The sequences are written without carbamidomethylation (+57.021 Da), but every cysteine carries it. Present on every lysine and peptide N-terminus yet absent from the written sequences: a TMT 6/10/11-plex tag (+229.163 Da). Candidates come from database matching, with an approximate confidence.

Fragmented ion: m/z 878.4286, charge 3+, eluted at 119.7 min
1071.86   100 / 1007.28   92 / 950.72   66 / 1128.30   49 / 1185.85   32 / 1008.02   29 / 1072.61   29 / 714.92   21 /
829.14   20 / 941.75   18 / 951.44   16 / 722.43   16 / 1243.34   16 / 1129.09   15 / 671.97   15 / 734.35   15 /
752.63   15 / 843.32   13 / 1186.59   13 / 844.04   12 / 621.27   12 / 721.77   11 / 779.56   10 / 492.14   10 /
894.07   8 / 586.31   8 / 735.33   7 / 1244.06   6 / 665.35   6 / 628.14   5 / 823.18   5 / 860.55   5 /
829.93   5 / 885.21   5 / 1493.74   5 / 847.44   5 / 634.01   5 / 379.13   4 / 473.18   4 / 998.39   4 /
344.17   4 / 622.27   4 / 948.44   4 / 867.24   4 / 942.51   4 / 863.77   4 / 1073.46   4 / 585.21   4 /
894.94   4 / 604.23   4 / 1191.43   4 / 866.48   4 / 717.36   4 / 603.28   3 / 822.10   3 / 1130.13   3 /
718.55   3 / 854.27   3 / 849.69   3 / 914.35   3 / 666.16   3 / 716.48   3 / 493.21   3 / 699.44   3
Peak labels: 379.13 (y3 +N(deam)NM); 492.14 (y4 +L); 621.27 (y5 +E); 734.35 (y6 +L); 847.44 (y7 +L); 948.44 (y8 +T); 1191.43 (y10 +DQ); 665.35 (b9++); 721.77 (b10++ +L); 779.56 (b11++ +D); 843.32 (b12++ +Q); 894.07 (b13++ +T); 950.72 (b14++ +L); 1007.28 (b15++ +L); 1071.86 (b16++ +E); 1128.30 (b17++ +L); 1185.85 (b18++ +N(deam)); 603.28 (y5-H2O); 604.23 (y5-NH3); 717.36 (y6-NH3); 585.21 (b3-NH3); 493.21 (y4 M+1); 622.27 (y5 M+1); 735.33 (y6 M+1)
Interpretation: EENLSMHQMLDQTLLELN(deam)NM - 0.60; alternatively EENLSMHQMLDQTLLELNN(deam)M - 0.20

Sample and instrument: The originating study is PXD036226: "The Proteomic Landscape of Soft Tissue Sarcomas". The origin of the sample is Homo sapiens. Experimental condition: material: formalin-fixed paraffin-embedded tumour tissue; clinical group: soft tissue sarcoma; mixed: 10 sarcoma patient samples plus pooled reference; fraction: high-pH fraction 04. Digestion: trypsin. Mass spectrometer Orbitrap Fusion Lumos, fragmentation CID. Fragments were measured at unit resolution, so match them within 0.5 m/z.